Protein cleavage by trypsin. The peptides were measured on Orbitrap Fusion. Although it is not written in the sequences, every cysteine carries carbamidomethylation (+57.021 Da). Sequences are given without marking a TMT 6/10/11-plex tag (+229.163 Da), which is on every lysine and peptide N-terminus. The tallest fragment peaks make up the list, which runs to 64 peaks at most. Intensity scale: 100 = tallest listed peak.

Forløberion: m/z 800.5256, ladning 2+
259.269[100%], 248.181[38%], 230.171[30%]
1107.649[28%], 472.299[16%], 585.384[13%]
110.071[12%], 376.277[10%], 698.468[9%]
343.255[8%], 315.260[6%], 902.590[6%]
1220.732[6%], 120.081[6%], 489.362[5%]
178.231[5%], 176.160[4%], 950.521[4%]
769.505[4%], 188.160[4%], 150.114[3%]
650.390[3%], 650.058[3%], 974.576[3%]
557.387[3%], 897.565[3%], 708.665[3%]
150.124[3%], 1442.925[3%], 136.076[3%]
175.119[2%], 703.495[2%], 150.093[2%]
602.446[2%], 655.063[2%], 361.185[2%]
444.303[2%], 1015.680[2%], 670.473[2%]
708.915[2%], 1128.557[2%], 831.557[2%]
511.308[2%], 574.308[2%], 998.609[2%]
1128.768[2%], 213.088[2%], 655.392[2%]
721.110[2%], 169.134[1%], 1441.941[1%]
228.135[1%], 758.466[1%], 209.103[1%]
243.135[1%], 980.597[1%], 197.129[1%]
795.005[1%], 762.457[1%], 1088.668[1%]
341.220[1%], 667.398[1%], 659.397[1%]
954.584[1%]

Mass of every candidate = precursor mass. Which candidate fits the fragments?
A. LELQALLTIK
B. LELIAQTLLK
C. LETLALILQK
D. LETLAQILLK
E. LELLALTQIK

The answer is B.

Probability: 99%
Explained peaks: tag ion at 230.171 | a1 at 315.260 | b1 at 343.255 | y1 at 376.277 | a2 at 444.303 | b2 at 472.299 | y2 at 489.362 | a3 at 557.387 | b3 at 585.384 | y3 at 602.446 | a4 at 670.473 | b4 at 698.468 | y4 at 703.495 | b5 at 769.505 | y5 at 831.557 | b6 at 897.565 | y6 at 902.590 | b7-H2O at 980.597 | b7 at 998.609 | y7 at 1015.680 | y8 at 1128.768